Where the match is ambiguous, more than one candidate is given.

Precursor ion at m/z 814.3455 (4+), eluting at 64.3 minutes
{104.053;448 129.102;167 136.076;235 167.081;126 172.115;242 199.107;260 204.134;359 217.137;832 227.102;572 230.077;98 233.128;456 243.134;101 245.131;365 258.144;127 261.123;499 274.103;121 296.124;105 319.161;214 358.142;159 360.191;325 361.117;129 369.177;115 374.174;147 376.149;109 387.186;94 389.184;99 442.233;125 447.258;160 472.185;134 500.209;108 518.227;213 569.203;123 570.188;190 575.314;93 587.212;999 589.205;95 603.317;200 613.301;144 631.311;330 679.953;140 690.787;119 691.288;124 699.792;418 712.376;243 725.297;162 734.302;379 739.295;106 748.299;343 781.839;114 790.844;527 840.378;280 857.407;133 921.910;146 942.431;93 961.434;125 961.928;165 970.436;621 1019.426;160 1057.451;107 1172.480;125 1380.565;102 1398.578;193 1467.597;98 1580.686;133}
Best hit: MLESGLPEMNDPYVLS[Phospho]PEDDDDHQKDGK
Match probability: 99%
Alternative assignments: none
Modified residues: phosphorylation on S16
Elemental formula: C133H205N34O55PS2
Theoretical neutral mass: 3253.3469 Da
Precursor mass error: +1.9 ppm
Intensity explained: 84%
Neutral mass: 3253.353 Da
Residues whose order the peaks leave open: M1-L2, S4-G5, P7-E8, M9-D11, P12-S16, P17-E18, G27-K28
Ions assigned: 104.053 imm. M | 129.102 y1-H2O+ | 136.076 imm. Y | 199.107 internal PE-CO | 204.134 y2+ | 217.137 a2+ | 227.102 internal PE | 230.077 internal ND | 233.128 internal PY-CO | 243.134 internal LE | 245.131 b2+ | 258.144 internal SGL | 261.123 internal PY | 274.103 internal ESG | 319.161 y3+ | 358.142 internal PEM | 360.191 internal PYV | 361.117 internal MND | 374.174 b3+ | 376.149 internal DPY | 387.186 internal LESG | 447.258 y4+ | 472.185 internal PEMN | 518.227 b5+ | 575.314 y5+ | 587.212 internal PEMND | 603.317 a6+ | 613.301 b6-H2O+ | 631.311 b6+ | 679.953 y17+++ | 690.787 y12-H2O++ | 691.288 y12-H2O++ 13C | 699.792 y12++ | 712.376 y6+ | 734.302 y13-H3PO4++ | 790.844 y14-H3PO4++ | 840.378 y15-H3PO4++ | 857.407 b8+ | 921.910 y16-H3PO4++ | 942.431 y8+ | 970.436 b9-H2O+ | 1019.426 y17++ | 1057.451 y9+ | 1172.480 y10+ | 1380.565 y12-H2O+ | 1398.578 y12+ | 1467.597 y13-H3PO4+ | 1580.686 y14-H3PO4+

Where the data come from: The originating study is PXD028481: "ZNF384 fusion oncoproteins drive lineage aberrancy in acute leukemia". The sample under study is from Homo sapiens. Digestion enzyme: trypsin. The fragmentation method was HCD, and the measurements were made on Q Exactive.